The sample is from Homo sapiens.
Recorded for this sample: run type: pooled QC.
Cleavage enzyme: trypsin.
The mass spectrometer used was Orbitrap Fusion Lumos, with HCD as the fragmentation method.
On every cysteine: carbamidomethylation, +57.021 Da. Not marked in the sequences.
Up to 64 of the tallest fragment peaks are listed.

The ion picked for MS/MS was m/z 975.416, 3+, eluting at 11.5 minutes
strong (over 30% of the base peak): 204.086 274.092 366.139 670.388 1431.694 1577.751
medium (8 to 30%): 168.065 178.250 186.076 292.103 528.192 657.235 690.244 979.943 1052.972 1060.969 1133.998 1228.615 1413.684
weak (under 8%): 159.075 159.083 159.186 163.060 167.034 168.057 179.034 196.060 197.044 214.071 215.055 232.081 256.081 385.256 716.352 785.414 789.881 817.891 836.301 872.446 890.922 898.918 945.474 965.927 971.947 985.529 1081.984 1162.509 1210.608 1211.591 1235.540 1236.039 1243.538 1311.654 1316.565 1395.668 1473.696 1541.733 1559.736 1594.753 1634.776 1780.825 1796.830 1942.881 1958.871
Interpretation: EN[Glycan:HexNAc3Hex4Fuc1NeuAc1]ISDPTSPLR selected as M+1
Confidence in the match: 90%
Runners-up: none found
Modified residues: an N-glycan of composition HexNAc3Hex4Fuc1NeuAc1 on N2 | Calculated mass: 2922.2123 Da | Bond coverage: 5 of 10 | Observed mass: 2923.226 Da (M+1 peak)
Fragment annotation: 385.256 is y3+; 670.388 is y6+; 785.414 is y7+; 872.446 is y8+; 985.529 is y9+; 168.065 is HexNAc-2H2O oxonium; 186.076 is HexNAc-H2O oxonium; 204.086 is HexNAc oxonium; 274.092 is NeuAc-H2O oxonium; 292.103 is NeuAc oxonium; 366.139 is HexHexNAc oxonium; 528.192 is Hex2HexNAc oxonium; 657.235 is HexHexNAcNeuAc oxonium; 716.352 is Y1++; 817.891 is Y2++; 890.922 is Y2+Fuc++; 898.918 is Y3++; 979.943 is Y4++; 1060.969 is Y5++; 1228.615 is Y0+; 1431.694 is Y1+; 1577.751 is Y1+Fuc+; 1634.776 is Y2+; 1780.825 is Y2+Fuc+; 1796.830 is Y3+; 1958.871 is Y4+